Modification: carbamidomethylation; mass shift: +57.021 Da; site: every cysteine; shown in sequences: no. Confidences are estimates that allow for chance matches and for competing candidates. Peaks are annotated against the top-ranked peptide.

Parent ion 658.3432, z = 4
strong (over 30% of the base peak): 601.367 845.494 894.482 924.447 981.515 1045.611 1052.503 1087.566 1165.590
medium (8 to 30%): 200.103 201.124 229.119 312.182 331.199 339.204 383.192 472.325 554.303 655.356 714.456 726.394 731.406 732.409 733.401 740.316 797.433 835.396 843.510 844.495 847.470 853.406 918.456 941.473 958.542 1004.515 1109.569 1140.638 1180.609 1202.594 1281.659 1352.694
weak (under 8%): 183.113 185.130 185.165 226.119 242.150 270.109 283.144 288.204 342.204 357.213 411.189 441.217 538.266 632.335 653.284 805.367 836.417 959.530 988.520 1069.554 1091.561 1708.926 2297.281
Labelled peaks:
312.18  y2 +HR
441.22  y3 +E
554.30  y4 +L
655.36  y5 +T
726.39  y6 +A
797.43  y7 +A
894.48  y8 +P
981.52  y9 +S
1109.57  y10 +Q
1180.61  y11 +A
1281.66  y12 +T
1352.69  y13 +A
733.40  y14++ +L
538.27  b5
653.28  b6 +D
740.32  b7 +S
853.41  b8 +L
924.45  b9 +A
1052.50  b10 +Q
1165.59  b11 +L
988.52  b20++
1091.56  y10-H2O
632.34  y12-H2O++
270.11  b3-H2O
383.19  b4-H2O
835.40  b8-H2O
183.11  SL-H2O internal
185.13  AI internal
200.10  AQ internal
201.12  SL internal
242.15  QL internal
357.21  LATA internal
First choice: DTAIHDSLAQLLATAQSPAATLEHR
Confidence in the match: very strong, 99%
Runners-up: none found
PTMs: none
Formula: C112H184N34O39
Mass error: -0.9 ppm
Cleavages seen: 19 of 24
Organism: Streptomyces rimosus
Observed mass: 2629.344 Da
Order taken from the database: D1-H5, H24-R25

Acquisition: organism=Streptomyces rimosus subsp. rimosus. The sample: material: cells. The peptides come from proteins digested with trypsin. Spectrometer: Q Exactive HF. Fragment peaks have been charge-reduced to 1+ wherever their charge could be determined.